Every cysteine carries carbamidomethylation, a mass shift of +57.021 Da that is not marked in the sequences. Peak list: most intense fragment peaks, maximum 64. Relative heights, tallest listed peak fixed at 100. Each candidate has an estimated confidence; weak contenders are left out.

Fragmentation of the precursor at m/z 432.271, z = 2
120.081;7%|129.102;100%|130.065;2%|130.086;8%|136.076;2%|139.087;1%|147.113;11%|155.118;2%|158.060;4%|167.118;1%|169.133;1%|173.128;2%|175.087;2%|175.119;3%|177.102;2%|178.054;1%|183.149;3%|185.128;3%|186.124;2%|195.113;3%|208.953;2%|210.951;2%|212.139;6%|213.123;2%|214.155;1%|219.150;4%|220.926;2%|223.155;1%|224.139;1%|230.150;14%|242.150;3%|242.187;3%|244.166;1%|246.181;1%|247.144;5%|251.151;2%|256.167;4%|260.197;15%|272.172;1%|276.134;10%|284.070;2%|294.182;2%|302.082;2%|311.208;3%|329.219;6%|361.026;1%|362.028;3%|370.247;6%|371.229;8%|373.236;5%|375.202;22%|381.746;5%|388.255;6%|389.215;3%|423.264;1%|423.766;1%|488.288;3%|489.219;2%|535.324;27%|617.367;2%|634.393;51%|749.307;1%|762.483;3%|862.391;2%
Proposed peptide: TKVFQLK, 95%
Formula: C41H70N10O10
Intensity explained: 83%
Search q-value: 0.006
Protein match: Alpha-2-macroglobulin (A2M, P01023)
Protein's organism: Homo sapiens
Interpreted peaks: y1 147.113 | y2 260.197 | y3 388.255 | y4 535.324 | y5 634.393 | y6 762.483 | y6^2 381.746 | b2 230.150 | b3 329.219 | y1-H2O 129.102 | y1-NH3 130.086 | y2-H2O 242.187 | y3-H2O 370.247 | y3-NH3 371.229 | y5-NH3 617.367 | y6-NH3^2 373.236 | b2-H2O 212.139 | b2-NH3 213.123 | b3-H2O 311.208 | precursor-H2O^2 423.264 | int. QL-CO 214.155 | int. VF-CO 219.150 | int. QL 242.150 | int. VF 247.144 | int. FQ 276.134 | int. VFQ 375.202 | int. VFQL 488.288 | imm F 120.081

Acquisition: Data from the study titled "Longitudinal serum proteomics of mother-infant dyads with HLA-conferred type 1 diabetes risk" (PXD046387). The sample comes from Homo sapiens. Sample details: material: cord blood serum; clinical group: HLA-conferred type 1 diabetes risk; time: birth. Digestion was done with trypsin. Spectra were acquired by HCD fragmentation; the instrument was Q Exactive HF.